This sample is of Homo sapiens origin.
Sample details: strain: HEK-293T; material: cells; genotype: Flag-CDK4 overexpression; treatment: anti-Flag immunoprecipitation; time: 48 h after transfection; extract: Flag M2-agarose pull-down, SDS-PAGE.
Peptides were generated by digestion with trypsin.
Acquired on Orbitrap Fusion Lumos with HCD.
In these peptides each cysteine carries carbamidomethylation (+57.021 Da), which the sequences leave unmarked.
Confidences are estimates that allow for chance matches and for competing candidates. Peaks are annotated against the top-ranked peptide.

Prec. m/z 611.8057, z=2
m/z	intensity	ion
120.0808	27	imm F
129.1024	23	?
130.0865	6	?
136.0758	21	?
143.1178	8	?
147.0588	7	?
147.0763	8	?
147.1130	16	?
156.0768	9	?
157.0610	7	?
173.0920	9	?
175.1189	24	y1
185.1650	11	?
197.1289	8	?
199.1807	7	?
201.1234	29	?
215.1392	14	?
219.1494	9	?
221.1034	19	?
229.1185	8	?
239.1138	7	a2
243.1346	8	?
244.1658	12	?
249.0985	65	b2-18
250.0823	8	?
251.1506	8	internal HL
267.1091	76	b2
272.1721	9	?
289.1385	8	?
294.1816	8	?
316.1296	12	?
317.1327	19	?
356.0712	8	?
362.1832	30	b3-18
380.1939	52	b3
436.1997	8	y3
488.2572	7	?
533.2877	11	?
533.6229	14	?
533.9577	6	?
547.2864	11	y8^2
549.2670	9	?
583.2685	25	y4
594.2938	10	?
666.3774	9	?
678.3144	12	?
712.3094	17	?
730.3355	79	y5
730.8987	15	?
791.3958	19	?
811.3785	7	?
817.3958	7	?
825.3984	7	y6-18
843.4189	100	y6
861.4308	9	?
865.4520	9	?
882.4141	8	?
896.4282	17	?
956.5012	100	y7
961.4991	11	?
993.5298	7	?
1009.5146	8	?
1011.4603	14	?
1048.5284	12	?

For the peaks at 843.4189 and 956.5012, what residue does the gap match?
Delta = 113.0823; match: leucine or isoleucine (L/I) (residue mass 113.0841).

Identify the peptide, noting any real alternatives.
EHLIFFCTR (0.99)

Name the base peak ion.
The identity of the m/z 843.4189 peak is y6: the last 6 residues (IFFCTR), charge 1+.

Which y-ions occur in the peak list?
y1, y3, y4, y5, y6, y7 and y8.

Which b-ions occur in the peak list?
b2 and b3.